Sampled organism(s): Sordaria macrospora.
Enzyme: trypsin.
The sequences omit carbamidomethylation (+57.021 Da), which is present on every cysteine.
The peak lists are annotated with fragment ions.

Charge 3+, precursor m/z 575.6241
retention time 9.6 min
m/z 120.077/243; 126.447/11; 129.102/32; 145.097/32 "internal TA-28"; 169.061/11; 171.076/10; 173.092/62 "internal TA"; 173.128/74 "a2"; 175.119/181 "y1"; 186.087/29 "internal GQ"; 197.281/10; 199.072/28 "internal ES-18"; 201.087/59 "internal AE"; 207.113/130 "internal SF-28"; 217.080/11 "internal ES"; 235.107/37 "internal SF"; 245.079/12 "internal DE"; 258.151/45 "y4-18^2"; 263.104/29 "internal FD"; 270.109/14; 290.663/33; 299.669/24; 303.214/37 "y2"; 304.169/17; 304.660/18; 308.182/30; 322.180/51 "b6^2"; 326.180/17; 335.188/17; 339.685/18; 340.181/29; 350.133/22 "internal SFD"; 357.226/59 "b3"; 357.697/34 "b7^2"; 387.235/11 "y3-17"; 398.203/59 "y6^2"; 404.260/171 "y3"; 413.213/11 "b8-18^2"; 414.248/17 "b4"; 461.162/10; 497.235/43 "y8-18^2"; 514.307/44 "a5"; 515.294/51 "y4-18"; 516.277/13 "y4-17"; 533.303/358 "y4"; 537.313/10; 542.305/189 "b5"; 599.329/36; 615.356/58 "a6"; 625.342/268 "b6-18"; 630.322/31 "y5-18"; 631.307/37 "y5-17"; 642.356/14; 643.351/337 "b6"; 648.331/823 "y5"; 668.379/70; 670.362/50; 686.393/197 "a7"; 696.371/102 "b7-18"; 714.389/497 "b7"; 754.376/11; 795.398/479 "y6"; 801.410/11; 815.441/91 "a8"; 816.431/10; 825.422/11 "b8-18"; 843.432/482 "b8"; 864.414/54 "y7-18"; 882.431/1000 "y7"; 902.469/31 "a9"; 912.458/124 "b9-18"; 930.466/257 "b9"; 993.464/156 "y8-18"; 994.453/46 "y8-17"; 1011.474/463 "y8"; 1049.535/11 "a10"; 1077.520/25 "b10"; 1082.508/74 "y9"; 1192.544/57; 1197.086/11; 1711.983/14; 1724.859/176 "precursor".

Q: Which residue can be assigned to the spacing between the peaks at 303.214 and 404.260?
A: The spacing of 101.046 matches threonine (T), whose residue mass is 101.048.

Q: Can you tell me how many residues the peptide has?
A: 15 residues long.

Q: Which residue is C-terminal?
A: R = arginine.

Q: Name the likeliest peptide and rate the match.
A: SLRGQTAESFDETKR (secure)

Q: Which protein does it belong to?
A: Translation initiation factor eIF2B subunit alpha (SMACR_01798, A0A8S9A2V9), residues 133 to 147.